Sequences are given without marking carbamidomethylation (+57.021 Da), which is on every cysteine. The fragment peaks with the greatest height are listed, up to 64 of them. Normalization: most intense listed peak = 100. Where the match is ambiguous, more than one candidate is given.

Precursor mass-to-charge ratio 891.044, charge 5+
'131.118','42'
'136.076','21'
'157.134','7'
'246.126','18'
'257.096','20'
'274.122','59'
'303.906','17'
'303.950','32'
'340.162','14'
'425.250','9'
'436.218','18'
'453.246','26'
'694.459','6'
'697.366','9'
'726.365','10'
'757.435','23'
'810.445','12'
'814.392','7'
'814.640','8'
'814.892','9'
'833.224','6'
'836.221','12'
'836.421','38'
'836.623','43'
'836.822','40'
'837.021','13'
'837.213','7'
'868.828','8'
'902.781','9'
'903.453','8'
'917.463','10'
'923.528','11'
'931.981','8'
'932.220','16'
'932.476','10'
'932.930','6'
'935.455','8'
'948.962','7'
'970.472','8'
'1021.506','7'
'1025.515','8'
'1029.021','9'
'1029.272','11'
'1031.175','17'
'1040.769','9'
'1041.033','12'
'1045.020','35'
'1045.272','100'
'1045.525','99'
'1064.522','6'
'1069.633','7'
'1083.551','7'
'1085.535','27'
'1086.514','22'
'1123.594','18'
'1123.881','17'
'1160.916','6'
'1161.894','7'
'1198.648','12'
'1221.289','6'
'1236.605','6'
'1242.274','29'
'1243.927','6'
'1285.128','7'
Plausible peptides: {"LCPGGQLPFLLYGTEVHTDTN[Deamidated]KIEEFLEAM[Oxidation]LCPPRYPK": "30%", "LCPGGQLPFLLYGTEVHTDTNKIEEFLEAM[Oxidation]LCPPRYPK picked at isotope +1": "15%", "something unlisted": "55%"}
Either deamidation, or the instrument picked a heavier isotope.
Peak labels (first sequence): {"136.076": "imm(Y)", "246.126": "a(2)+", "274.122": "b(2)+", "726.365": "b(7)+", "757.435": "y(6)+", "836.421": "y(36)^5", "836.623": "y(36)^5 isotope", "836.822": "y(36)^5 2nd isotope", "837.021": "y(36)^5 3rd isotope", "902.781": "y(22)+++", "917.463": "y(7)+", "970.472": "b(9)+", "1025.515": "b(27)+++", "1083.551": "b(10)+", "1285.128": "y(21)++"}

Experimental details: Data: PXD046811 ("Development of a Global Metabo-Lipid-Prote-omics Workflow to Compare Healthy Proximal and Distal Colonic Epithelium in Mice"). The sample originates from Mus musculus. Sample details: genotype: wild type; health: healthy. The proteins underwent trypsin digestion. The instrument in this experiment was Q Exactive HF-X; ions were fragmented by HCD.